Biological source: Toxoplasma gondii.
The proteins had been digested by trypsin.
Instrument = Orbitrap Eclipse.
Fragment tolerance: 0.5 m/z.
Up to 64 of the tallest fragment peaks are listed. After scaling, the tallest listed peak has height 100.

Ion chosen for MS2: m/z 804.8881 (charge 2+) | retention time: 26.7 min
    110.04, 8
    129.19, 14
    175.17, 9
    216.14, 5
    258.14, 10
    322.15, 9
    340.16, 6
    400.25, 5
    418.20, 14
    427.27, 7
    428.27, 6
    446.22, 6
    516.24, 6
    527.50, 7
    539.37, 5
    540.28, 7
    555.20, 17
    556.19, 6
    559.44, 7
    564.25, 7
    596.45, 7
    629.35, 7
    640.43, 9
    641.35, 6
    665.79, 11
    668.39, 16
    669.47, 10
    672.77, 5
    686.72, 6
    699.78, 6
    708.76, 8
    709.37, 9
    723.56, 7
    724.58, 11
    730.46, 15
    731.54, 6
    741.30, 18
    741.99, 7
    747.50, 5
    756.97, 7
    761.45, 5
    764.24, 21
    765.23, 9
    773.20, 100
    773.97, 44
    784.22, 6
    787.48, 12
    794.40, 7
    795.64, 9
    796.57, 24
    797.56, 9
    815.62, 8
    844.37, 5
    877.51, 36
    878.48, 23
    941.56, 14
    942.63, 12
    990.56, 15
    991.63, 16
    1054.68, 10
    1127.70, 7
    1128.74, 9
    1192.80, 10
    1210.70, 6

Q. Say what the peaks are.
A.
y1 +R 175.17
y2 +M(ox) 322.15
y6 794.40
y7 +F 941.56
y8 +I 1054.68
y9^2 +H 596.45
b2 +KS 216.14
b4 +SD 418.20
b5 +H 555.20
b6 +I 668.39
b7 +F 815.62
b4-H2O 400.25
a7 787.48
immonium H 110.04
b5 iso1 556.19

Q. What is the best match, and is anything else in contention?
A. KSSDHIFTIEEM(ox)R, very strong, 99%

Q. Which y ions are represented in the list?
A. y1, y2, y6, y7, y8 and y9.